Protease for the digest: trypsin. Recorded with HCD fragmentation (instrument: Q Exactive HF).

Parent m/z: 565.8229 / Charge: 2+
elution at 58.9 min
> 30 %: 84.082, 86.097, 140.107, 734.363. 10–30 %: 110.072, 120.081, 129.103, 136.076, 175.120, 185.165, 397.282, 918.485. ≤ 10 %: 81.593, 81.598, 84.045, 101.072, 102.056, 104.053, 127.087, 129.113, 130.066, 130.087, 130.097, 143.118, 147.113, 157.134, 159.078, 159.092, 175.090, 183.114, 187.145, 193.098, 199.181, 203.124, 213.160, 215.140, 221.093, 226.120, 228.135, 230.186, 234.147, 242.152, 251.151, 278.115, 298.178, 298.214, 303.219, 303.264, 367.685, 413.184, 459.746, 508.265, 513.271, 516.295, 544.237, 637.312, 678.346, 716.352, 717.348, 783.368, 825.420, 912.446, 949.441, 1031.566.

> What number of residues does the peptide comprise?
Length: 8 residues.

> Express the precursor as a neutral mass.
Mass (neutral) 1129.631 Da, computed as (m/z − 1.00728) × 2.

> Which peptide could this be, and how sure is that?
VLK[Propionyl]PEWFR
Match confidence: fairly confident, 90%

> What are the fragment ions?
84.05 immonium E-H2O, 86.10 immonium L/I, 102.06 immonium E, 120.08 immonium F, 129.11 immonium R, 159.09 immonium W, 175.12 y1, 185.17 a2, 213.16 b2, 298.21 int. LK[Propionyl], 367.69 y5^2, 397.28 b3, 413.18 int. PEW, 459.75 y6^2, 508.27 y3, 637.31 y4, 716.35 y5-H2O, 734.36 y5, 918.49 y6, 1031.57 y7

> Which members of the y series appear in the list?
y1, y3, y4, y5, y6 and y7.

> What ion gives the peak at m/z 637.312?
The peak at m/z 637.312 belongs to y4, i.e. the last 4 residues (EWFR), charge 1+.

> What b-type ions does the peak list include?
b2 and b3.

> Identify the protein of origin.
7SK snRNA methylphosphate capping enzyme (MEPCE, Q7L2J0), residues 436 to 443.